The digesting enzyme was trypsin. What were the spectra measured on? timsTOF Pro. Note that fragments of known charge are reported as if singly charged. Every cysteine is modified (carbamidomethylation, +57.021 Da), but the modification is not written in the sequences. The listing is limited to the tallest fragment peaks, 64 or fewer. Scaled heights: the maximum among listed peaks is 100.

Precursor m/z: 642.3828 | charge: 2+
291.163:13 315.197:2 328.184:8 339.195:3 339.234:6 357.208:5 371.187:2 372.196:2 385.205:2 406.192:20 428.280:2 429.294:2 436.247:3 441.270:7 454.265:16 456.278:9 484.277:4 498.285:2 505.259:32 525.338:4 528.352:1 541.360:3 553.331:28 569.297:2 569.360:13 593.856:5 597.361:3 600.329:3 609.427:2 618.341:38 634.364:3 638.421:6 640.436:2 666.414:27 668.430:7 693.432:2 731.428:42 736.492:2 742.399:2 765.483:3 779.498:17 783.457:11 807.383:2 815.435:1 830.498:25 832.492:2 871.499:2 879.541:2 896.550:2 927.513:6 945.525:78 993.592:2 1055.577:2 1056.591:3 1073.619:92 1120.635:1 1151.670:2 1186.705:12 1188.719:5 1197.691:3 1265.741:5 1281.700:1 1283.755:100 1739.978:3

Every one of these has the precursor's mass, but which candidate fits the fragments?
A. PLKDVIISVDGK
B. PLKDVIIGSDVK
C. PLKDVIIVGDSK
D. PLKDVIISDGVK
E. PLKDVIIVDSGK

The peptide is PLKDVIIVDSGK (E).

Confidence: confident, 99%
Assigned peaks: 291.163 -> y3, 328.184 -> internal DVI, 339.234 -> b3, 357.208 -> y7-H2O 2+, 406.192 -> y4, 441.270 -> internal DVII, 454.265 -> b4, 456.278 -> internal LKDV, 505.259 -> y5, 525.338 -> a5, 553.331 -> b5, 593.856 -> y11 2+, 600.329 -> y6-H2O, 618.341 -> y6, 638.421 -> a6, 666.414 -> b6, 731.428 -> y7, 779.498 -> b7, 830.498 -> y8, 927.513 -> y9-H2O, 945.525 -> y9, 993.592 -> b9, 1056.591 -> y10-NH3, 1073.619 -> y10, 1120.635 -> b11-NH3, 1186.705 -> y11, 1283.755 -> parent